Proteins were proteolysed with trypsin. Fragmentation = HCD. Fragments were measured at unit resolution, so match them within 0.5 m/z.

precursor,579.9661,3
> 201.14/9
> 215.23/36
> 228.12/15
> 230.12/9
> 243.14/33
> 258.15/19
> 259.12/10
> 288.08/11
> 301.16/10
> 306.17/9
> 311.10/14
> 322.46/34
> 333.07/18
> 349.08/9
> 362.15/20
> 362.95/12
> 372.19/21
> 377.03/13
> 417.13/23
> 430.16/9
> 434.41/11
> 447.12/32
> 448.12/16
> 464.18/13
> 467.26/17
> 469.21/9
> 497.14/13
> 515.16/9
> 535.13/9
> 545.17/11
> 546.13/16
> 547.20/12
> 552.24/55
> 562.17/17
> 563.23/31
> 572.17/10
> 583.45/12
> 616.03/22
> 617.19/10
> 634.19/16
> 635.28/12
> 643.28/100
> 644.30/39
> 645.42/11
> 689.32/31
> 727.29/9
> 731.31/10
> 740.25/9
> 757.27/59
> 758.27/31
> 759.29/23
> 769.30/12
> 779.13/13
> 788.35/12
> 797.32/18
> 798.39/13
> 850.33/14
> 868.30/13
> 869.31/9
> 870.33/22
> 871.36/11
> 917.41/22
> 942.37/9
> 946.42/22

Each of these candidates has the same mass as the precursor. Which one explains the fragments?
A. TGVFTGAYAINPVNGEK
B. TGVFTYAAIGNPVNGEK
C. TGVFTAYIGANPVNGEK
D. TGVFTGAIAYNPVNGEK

A (TGVFTGAYAINPVNGEK). Matching b and y ions: 13 for A, 11 for B, 9 for C and 10 for D.

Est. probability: 0.99
Fragment matches:
643.28: y6
757.27: y7
644.30: y6 M+1
447.12: y4
563.23: b6
758.27: y7 M+1
870.33: y8
258.15: b3 or y2-H2O
797.32: b8
333.07: y3
634.19: b7
546.13: y5
850.33: b9-H2O
868.30: b9
545.17: b6-H2O
871.36: y8 M+1
230.12: a3
869.31: b9 M+1
430.16: y4-NH3
740.25: y7-NH3